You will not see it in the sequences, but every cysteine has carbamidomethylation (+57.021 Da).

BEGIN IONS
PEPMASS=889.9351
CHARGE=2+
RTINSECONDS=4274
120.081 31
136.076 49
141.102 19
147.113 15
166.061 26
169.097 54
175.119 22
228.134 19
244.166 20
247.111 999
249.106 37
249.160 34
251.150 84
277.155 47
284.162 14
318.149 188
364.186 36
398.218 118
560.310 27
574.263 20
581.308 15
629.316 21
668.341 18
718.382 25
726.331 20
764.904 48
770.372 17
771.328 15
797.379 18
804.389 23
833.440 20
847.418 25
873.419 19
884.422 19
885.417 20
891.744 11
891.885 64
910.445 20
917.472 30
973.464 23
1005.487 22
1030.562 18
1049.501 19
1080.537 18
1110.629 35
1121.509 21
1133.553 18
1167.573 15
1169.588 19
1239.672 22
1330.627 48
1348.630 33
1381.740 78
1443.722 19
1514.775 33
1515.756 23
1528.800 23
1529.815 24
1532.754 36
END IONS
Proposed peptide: YLSPVSAEGTQGGTIAPM, probability 0.99
Modifications: none; Molecular formula: C77H123N19O27S; Precursor error: -0.0 ppm; Intensity explained: 60%; Protein: Methylcrotonoyl-CoA carboxylase subunit alpha, mitochondrial (Mccc1, Q5I0C3); Precursor neutral mass: 1777.856 Da; Peptide ends: one end was not made by the enzyme
Matched peaks: 136.076 Imm-Y | 141.102 int AP-28 | 169.097 int AP | 247.111 y2 | 249.160 a2 | 277.155 b2 | 284.162 int SPV | 318.149 y3 | 364.186 b3 | 560.310 b5 | 718.382 b7 | 847.418 b8 | 1005.487 b10 | 1133.553 b11 | 1330.627 b14-18 | 1348.630 b14 | 1443.722 b15-18 | 1515.756 b16-17 | 1532.754 b16

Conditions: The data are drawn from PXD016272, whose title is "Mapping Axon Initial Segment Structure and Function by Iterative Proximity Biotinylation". Species of origin: Rattus norvegicus. The sample: strain: Sprague-Dawley; material: primary hippocampal neurons; extract: streptavidin pull-down of biotinylated proteins. Protein cleavage by trypsin. The fragmentation method was HCD.